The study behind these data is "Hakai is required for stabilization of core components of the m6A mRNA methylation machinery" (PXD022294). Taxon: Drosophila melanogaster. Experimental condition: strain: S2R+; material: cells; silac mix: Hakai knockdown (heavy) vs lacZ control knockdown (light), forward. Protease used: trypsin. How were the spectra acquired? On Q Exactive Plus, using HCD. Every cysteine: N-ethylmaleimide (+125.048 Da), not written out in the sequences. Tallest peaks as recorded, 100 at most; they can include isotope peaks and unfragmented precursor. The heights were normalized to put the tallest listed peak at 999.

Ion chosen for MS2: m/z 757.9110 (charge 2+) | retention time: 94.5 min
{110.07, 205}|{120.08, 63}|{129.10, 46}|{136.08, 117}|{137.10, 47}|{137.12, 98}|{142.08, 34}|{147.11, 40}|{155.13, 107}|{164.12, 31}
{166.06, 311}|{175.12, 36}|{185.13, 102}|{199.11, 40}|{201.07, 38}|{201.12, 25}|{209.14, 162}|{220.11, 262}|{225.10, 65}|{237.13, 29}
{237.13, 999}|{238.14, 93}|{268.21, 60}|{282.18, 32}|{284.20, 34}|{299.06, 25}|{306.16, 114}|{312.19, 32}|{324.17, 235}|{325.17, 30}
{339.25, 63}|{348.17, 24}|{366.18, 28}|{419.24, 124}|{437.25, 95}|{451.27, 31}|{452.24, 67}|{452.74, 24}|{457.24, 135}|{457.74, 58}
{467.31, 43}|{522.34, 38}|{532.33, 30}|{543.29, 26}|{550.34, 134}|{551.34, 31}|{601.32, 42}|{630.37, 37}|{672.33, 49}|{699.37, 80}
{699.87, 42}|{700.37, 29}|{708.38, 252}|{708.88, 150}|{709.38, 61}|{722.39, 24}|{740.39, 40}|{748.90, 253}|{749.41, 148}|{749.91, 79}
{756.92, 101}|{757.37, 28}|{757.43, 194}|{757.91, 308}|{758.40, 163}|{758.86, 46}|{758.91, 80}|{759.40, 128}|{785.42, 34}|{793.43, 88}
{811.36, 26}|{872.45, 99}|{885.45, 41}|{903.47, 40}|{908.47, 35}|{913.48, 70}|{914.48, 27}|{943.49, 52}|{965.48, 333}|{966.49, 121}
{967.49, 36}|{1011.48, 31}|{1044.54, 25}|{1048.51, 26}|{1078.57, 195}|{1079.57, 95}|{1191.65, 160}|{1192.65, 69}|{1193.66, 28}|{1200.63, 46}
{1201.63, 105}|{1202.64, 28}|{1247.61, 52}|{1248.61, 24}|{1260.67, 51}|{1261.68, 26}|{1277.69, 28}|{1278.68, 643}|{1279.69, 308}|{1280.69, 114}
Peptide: VHSLLGDYYQAIK[+8.0142], probability 99%
Theoretical neutral mass: 1513.8020 Da | Matched intensity: 71% | Backbone bonds with an ion: 12 of 12
Fragment ions: b2 (237.13) | y11 (1278.68) | y8 (965.48) | precursor 2+ (757.91) | y11 isotope (1279.69) | precursor-H2O 2+ (748.90) | y12 2+ (708.38) | b3 (324.17) | imm H (110.07) | y9 (1078.57) | a2 (209.14) | y10 (1191.65) | y12 2+ isotope (708.88) | precursor-H2O 2+ isotope (749.41) | b5 (550.34) | b4-H2O (419.24) | y8 isotope (966.49) | imm Y (136.08) | y11 2nd isotope (1280.69) | b3-H2O (306.16) | y1 (155.13) | internal AI (185.13) | y1-H2O (137.12) | y9 isotope (1079.57) | b4 (437.25) | b2 isotope (238.14) | y6 (793.43) | y12-H2O 2+ (699.37) | precursor-H2O 2+ 2nd isotope (749.91) | y10 isotope (1192.65) | internal HS (225.10) | y3 (339.25) | y12 2+ 2nd isotope (709.38) | y2 (268.21) | b11 (1247.61) | y11-H2O (1260.67) | b12-NH3 2+ (672.33) | y4 (467.31) | y12-H2O 2+ isotope (699.87) | b8 (885.45) | a5 (522.34) | y5 (630.37) | y8 2nd isotope (967.49) | y7 (908.47) | internal LLG (284.20) | b5 isotope (551.34) | internal HSLL (451.27) | b5-H2O (532.33) | b3 isotope (325.17) | y12-H2O 2+ 2nd isotope (700.37) | y10 2nd isotope (1193.66) | y11-H2O isotope (1261.68) | b9 (1048.51) | internal SL (201.12) | b11 isotope (1248.61) | b7 (722.39)